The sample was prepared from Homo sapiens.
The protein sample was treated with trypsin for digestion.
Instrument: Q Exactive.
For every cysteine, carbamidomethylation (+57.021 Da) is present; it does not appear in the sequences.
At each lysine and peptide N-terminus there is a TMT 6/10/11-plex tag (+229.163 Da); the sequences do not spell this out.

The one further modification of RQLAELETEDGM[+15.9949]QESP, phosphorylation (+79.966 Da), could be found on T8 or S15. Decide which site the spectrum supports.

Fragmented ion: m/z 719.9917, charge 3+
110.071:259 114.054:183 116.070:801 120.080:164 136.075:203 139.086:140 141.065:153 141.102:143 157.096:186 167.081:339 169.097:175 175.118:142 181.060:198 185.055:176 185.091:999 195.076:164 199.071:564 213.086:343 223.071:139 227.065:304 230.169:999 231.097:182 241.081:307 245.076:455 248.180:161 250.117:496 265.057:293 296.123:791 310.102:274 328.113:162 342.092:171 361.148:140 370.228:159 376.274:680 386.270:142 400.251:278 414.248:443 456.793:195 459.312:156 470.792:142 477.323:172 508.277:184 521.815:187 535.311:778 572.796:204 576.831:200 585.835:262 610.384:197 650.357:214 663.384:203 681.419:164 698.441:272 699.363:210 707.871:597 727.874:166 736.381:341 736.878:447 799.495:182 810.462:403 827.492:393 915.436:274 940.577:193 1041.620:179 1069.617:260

The modification is assigned to S15: RQLAELETEDGM[+15.9949]QES[+79.9663]P. Take b8 2+ at 585.835, b10 2+ at 707.871 and b11 2+ at 736.381: this evidence fits S15 and not T8.

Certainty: confident
Fragment ions: y1 at 116.07 | y2-H3PO4 at 185.09 | cleaved tag at 230.17 | y2-H2O at 265.06 | b1 at 386.27 | b5 2+ at 414.25 | b6 2+ at 470.79 | b7 2+ at 535.31 | b8-H2O 2+ at 576.83 | b8 2+ at 585.84 | b3-NH3 at 610.38 | b9 2+ at 650.36 | b4-NH3 at 681.42 | b10-NH3 2+ at 699.36 | b10 2+ at 707.87 | b11-NH3 2+ at 727.87 | b11 2+ at 736.38 | b11 2+ M+1 at 736.88 | a5 at 799.50 | b5-NH3 at 810.46 | b5 at 827.49 | b6 at 940.58 | a7 at 1041.62 | b7 at 1069.62